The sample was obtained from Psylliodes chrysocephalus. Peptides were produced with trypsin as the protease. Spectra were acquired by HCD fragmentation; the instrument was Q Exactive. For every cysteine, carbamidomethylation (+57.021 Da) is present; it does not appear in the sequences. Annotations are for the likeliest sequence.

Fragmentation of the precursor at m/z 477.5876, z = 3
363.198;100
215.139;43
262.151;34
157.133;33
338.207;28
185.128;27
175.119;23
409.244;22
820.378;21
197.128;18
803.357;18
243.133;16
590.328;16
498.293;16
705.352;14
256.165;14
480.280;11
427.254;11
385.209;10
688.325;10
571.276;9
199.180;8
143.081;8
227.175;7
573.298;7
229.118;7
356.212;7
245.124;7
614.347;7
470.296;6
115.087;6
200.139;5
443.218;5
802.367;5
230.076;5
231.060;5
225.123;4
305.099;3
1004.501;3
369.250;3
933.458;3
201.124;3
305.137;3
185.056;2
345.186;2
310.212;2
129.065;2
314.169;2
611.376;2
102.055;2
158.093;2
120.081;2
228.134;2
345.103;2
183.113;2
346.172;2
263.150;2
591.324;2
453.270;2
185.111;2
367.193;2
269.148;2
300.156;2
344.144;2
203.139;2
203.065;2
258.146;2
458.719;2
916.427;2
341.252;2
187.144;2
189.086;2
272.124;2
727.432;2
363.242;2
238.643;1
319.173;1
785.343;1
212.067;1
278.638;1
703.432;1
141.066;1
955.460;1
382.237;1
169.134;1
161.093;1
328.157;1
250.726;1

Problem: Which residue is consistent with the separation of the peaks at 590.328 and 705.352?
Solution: With a residue mass of 115.027, aspartate (D) matches the gap of 115.024.

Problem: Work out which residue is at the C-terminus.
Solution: Arginine (R)

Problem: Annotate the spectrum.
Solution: 363.198 (y3); 215.139 (a2); 262.151 (y2); 157.133 (internal-LA-CO); 338.207 (b3-H2O); 185.128 (internal-LA); 175.119 (y1); 409.244 (b4-H2O); 820.378 (y7); 803.357 (y7-NH3); 243.133 (b2); 590.328 (y5); 498.293 (b5); 705.352 (y6); 256.165 (internal-LAA); 480.280 (b5-H2O); 427.254 (b4); 688.325 (y6-NH3); 199.180 (internal-IL-CO); 143.081 (internal-AA); 227.175 (internal-IL); 573.298 (y5-NH3); 229.118 (internal-LD); 356.212 (b3); 245.124 (y2-NH3); 470.296 (a5); 115.087 (internal-AA-CO); 200.139 (internal-NL-CO); 802.367 (y7-H2O); 230.076 (internal-DN); 231.060 (internal-DD); 225.123 (b2-H2O); 1004.501 (y9); 369.250 (internal-ILAA); 933.458 (y8); 201.124 (internal-LD-CO); 345.186 (y3-H2O); 611.376 (b6); 102.055 (a1); 158.093 (y1-NH3); 228.134 (internal-NL); 345.103 (internal-DDN); 346.172 (y3-NH3); 300.156 (internal-ALD); 344.144 (internal-LDD); 203.065 (internal-DD-CO); 458.719 (y8-NH3²⁺); 916.427 (y8-NH3); 189.086 (internal-TS); 238.643 (y4²⁺); 955.460 (b9); 161.093 (internal-TS-CO)

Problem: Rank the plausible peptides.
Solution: EILAALDDNLTSR
Reliability: 99%
Close rivals: nothing close

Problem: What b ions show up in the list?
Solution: b2, b3, b4, b5, b6 and b9.

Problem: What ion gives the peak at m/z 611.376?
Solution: The peak at m/z 611.376 is b6: the first 6 residues (EILAAL), charge 1+.

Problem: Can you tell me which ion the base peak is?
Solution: m/z 363.198 is due to y3, that is, the last 3 residues (TSR), charge 1+.

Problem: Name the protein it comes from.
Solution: EF-hand domain-containing protein (PSYICH_LOCUS7317, A0A9P0CXV4), residues 110 to 122.